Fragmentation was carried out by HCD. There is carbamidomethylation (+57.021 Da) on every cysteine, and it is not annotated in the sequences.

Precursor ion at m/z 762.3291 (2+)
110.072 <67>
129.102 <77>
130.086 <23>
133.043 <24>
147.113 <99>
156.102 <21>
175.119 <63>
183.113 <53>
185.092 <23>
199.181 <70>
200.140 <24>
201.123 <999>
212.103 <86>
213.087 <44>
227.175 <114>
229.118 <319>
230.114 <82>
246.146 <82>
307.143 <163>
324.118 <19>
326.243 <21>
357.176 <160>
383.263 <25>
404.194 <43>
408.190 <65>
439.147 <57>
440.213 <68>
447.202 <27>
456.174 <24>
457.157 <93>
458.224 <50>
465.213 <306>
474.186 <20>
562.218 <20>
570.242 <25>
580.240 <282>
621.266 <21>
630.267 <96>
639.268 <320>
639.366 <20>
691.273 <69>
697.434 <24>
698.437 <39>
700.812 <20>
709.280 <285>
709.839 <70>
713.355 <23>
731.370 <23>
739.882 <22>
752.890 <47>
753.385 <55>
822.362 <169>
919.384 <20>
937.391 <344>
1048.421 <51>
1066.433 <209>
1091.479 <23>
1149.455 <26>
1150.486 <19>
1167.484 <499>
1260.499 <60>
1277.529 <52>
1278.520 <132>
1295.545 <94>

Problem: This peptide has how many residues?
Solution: The peptide is 13 residues long.

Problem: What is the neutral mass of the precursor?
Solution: 1522.644 Da = 2 × (m/z − 1.00728).

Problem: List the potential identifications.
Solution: DIQTEDLEDGTCK, very strong, 99%

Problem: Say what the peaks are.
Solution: 201.123 = a2, 1167.484 = y10, 937.391 = y8, 639.268 = y11-18^2+, 229.118 = b2, 465.213 = y4, 709.280 = y6, 580.240 = y5, 1066.433 = y9, 822.362 = y7, 307.143 = y2, 357.176 = b3, 1278.520 = y11-17, 147.113 = y1, 1295.545 = y11, 212.103 = internal QT-18, 230.114 = internal QT, 129.102 = y1-18, 691.273 = y6-18, 440.213 = b4-18, 408.190 = y3, 1277.529 = y11-18, 1048.421 = y9-18, 458.224 = b4, 447.202 = y4-18, 570.242 = b5-17, 133.043 = C(cam) immonium, 130.086 = y1-17, 919.384 = y8-18

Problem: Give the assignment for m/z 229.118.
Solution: The peak at m/z 229.118 belongs to b2, i.e. the first 2 residues (DI), charge 1+.

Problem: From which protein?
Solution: Filamin-B (FLNB, O75369), residues 2046 to 2058.

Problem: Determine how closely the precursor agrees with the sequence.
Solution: theoretical_mz=762.3301; error=-1.4 ppm.

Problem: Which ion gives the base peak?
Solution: The annotation at m/z 201.123 is a2, which stands for the first 2 residues (DI), charge 1+, minus CO.